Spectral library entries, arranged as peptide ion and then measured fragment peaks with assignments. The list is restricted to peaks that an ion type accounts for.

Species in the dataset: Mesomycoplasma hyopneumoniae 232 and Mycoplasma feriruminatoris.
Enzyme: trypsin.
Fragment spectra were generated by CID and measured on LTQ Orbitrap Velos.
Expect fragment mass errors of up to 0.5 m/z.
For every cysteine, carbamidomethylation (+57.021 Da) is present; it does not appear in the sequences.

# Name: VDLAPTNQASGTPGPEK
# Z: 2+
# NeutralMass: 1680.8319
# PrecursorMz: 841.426
|| mz || Int. || label ||
|| 1284.63 || 329 || y13 isotope ||
|| 1283.65 || 505 || y13 ||
|| 1267.64 || 20 || y13-NH3 isotope ||
|| 1266.59 || 42 || y13-NH3 ||
|| 1265.60 || 30 || y13-H2O ||
|| 1187.58 || 20 || y12 isotope ||
|| 1186.60 || 26 || y12 ||
|| 1156.64 || 53 || b12 isotope ||
|| 1155.55 || 103 || b12 ||
|| 1137.54 || 62 || b12-H2O ||
|| 1086.60 || 30 || y11 isotope ||
|| 1085.51 || 50 || y11 ||
|| 972.47 || 19 || y10 isotope ||
|| 971.53 || 68 || y10 ||
|| 893.49 || 37 || b9-NH3 ||
|| 843.44 || 33 || y9 ||
|| 773.37 || 44 || y8 isotope ||
|| 772.35 || 162 || y8 ||
|| 711.47 || 30 || b7 ||
|| 686.34 || 30 || y7 isotope ||
|| 685.32 || 81 || y7 ||
|| 677.99 || 254 || y14^2 ||
|| 642.48 || 999 || y13^2 ||
|| 633.58 || 184 || y13-H2O^2 ||
|| 628.36 || 29 || y6 ||
|| 528.25 || 77 || y5 isotope ||
|| 527.26 || 359 || y5 ||
|| 509.24 || 34 || y5-H2O ||
|| 430.22 || 28 || y4 ||
|| 399.23 || 80 || b4 ||
|| 381.17 || 23 || b4-H2O ||
|| 373.23 || 28 || y3 ||
|| 371.19 || 29 || a4 ||
|| 328.15 || 54 || b3 ||
|| 300.15 || 30 || a3 ||
Estimated confidence: 99%

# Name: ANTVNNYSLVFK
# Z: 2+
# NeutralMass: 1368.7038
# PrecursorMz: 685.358
|| mz || Int. || label ||
|| 1185.68 || 51 || y10 isotope ||
|| 1184.66 || 126 || y10 ||
|| 1084.61 || 94 || y9 isotope ||
|| 1083.63 || 286 || y9 ||
|| 1076.64 || 83 || b10 ||
|| 1059.55 || 114 || b10-NH3 ||
|| 1058.55 || 80 || b10-H2O ||
|| 985.54 || 331 || y8 isotope ||
|| 984.55 || 999 || y8 ||
|| 967.50 || 52 || y8-NH3 ||
|| 960.47 || 56 || b9-NH3 ||
|| 871.53 || 78 || y7 isotope ||
|| 870.47 || 263 || y7 ||
|| 760.36 || 103 || b7-NH3 ||
|| 759.39 || 43 || b7-H2O ||
|| 757.46 || 73 || y6 isotope ||
|| 756.45 || 220 || y6 ||
|| 614.22 || 45 || b6 ||
|| 597.33 || 67 || b6-NH3 ||
|| 596.30 || 45 || b6-H2O ||
|| 594.45 || 59 || y5 isotope ||
|| 593.37 || 313 || y5 ||
|| 592.69 || 111 || y10^2 ||
|| 583.96 || 538 || y10-H2O^2 ||
|| 575.41 || 92 || y5-H2O ||
|| 506.32 || 94 || y4 ||
|| 393.25 || 129 || y3 ||
|| 368.19 || 114 || b4-H2O ||
|| 294.14 || 235 || y2 ||
|| 287.06 || 59 || b3 ||
|| 269.07 || 98 || b3-H2O ||
Estimated confidence: 99%

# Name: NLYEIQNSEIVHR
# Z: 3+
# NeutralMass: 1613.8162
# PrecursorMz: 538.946
|| mz || Int. || label ||
|| 694.56 || 999 || y11^2 ||
|| 613.00 || 185 || y10^2 ||
|| 548.48 || 32 || y9^2 ||
|| 491.97 || 28 || y8^2 ||
|| 411.10 || 22 || y3 ||
|| 391.15 || 26 || b3 ||
|| 228.10 || 40 || b2 ||
|| 200.10 || 54 || a2 ||
Estimated confidence: 99%

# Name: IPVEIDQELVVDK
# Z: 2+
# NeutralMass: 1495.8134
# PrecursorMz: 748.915
|| mz || Int. || label ||
|| 1383.84 || 49 || y12 ||
|| 1287.73 || 94 || y11 isotope ||
|| 1286.74 || 227 || y11 ||
|| 1188.65 || 245 || y10 isotope ||
|| 1187.68 || 393 || y10 ||
|| 1169.60 || 44 || y10-H2O ||
|| 1137.69 || 39 || b10 isotope ||
|| 1136.62 || 57 || b10 ||
|| 1059.59 || 160 || y9 isotope ||
|| 1058.60 || 298 || y9 ||
|| 1037.54 || 57 || b9 ||
|| 946.50 || 169 || y8 isotope ||
|| 945.52 || 387 || y8 ||
|| 925.46 || 55 || b8 isotope ||
|| 924.41 || 116 || b8 ||
|| 831.52 || 53 || y7 isotope ||
|| 830.47 || 149 || y7 ||
|| 813.54 || 41 || y7-NH3 ||
|| 812.48 || 34 || y7-H2O ||
|| 702.31 || 98 || y6 ||
|| 692.54 || 999 || y12^2 ||
|| 683.60 || 103 || y12-H2O^2 ||
|| 667.39 || 70 || b6 ||
|| 574.30 || 34 || y5 isotope ||
|| 573.36 || 71 || y5 ||
|| 552.35 || 44 || b5 ||
|| 524.45 || 36 || a5 ||
|| 460.31 || 74 || y4 ||
|| 440.30 || 36 || b4 isotope ||
|| 439.23 || 145 || b4 ||
|| 361.20 || 105 || y3 ||
|| 262.10 || 64 || y2 ||
Estimated confidence: 99%

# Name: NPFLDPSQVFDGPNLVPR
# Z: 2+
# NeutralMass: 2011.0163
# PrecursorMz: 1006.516
|| mz || Int. || label ||
|| 1742.02 || 72 || b16 isotope ||
|| 1741.05 || 116 || b16 ||
|| 1723.97 || 40 || b16-NH3 ||
|| 1655.09 || 162 || y15 isotope ||
|| 1654.05 || 150 || y15 ||
|| 1541.91 || 389 || y14 isotope ||
|| 1540.89 || 466 || y14 ||
|| 1426.87 || 722 || y13 isotope ||
|| 1425.89 || 999 || y13 ||
|| 1409.94 || 51 || y13-NH3 isotope ||
|| 1408.79 || 47 || y13-NH3 ||
|| 1329.87 || 41 || y12 isotope ||
|| 1328.90 || 88 || y12 ||
|| 1261.64 || 114 || b11 isotope ||
|| 1260.72 || 180 || b11 ||
|| 1241.78 || 53 || y11 ||
|| 1145.64 || 45 || b10 ||
|| 1128.67 || 42 || b10-NH3 ||
|| 1114.74 || 117 || y10 isotope ||
|| 1113.71 || 232 || y10 ||
|| 1015.64 || 107 || y9 isotope ||
|| 1014.60 || 222 || y9 ||
|| 949.72 || 306 || y17^2 ||
|| 899.55 || 64 || b8 ||
|| 882.58 || 45 || b8-NH3 ||
|| 881.58 || 45 || b8-H2O ||
|| 868.56 || 120 || y8 isotope ||
|| 867.54 || 244 || y8 ||
|| 753.51 || 301 || y7 isotope ||
|| 752.51 || 793 || y7 ||
|| 713.61 || 154 || y13^2 ||
|| 695.44 || 83 || y6 ||
|| 588.43 || 64 || b5 isotope ||
|| 587.36 || 289 || b5 ||
|| 570.31 || 65 || b5-NH3 ||
|| 569.41 || 48 || b5-H2O ||
|| 472.31 || 65 || b4 ||
|| 455.34 || 82 || b4-NH3 ||
|| 371.26 || 88 || y3 ||
|| 359.24 || 126 || b3 ||
|| 342.12 || 100 || b3-NH3 ||
|| 341.23 || 72 || b3-H2O ||
Estimated confidence: 99%